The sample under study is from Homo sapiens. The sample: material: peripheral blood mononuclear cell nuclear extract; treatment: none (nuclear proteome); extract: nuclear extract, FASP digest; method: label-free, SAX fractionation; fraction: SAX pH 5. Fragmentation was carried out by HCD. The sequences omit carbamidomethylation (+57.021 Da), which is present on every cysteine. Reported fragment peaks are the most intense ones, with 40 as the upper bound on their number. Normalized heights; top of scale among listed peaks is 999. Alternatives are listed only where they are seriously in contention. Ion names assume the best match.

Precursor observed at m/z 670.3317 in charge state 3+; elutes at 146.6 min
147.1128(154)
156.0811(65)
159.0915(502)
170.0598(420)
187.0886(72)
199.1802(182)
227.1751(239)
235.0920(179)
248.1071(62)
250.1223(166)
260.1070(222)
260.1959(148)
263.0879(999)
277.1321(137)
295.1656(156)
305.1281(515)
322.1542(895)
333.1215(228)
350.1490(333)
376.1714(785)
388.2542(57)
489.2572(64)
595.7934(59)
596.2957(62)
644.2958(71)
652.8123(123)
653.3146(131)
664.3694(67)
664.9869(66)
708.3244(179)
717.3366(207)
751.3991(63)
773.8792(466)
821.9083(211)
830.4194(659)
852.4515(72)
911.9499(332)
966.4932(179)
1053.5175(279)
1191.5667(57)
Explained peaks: 147.1128 = y1 +K, 260.1959 = y2 +L, 388.2542 = y3 +Q, 664.3694 = y5 +FE, 751.3991 = y6 +S, 852.4515 = y7 +T, 966.4932 = y8 +N, 1053.5175 = y9 +S, 595.7934 = y10^2+ +H, 652.8123 = y11^2+ +N, 717.3366 = y12^2+ +E, 773.8792 = y13^2+ +I, 830.4194 = y14^2+ +L, 911.9499 = y15^2+ +Y, 350.1490 = b2 +WY, 644.2958 = y11-17^2+, 708.3244 = y12-18^2+, 821.9083 = y14-17^2+, 322.1542 = a2, 199.1802 = int(LI-28), 227.1751 = int(LI), 159.0915 = imm W, 596.2957 = y10^2+ isotope, 653.3146 = y11^2+ isotope
Best match: WYLIENHSNTSFEQLK
Estimated confidence: 0.99
Molecular formula: C92H133N23O28
Monoisotopic mass: 2007.9690 Da
Share of listed intensity explained: 58%
Cleavages seen: 14 of 15
Species: Homo sapiens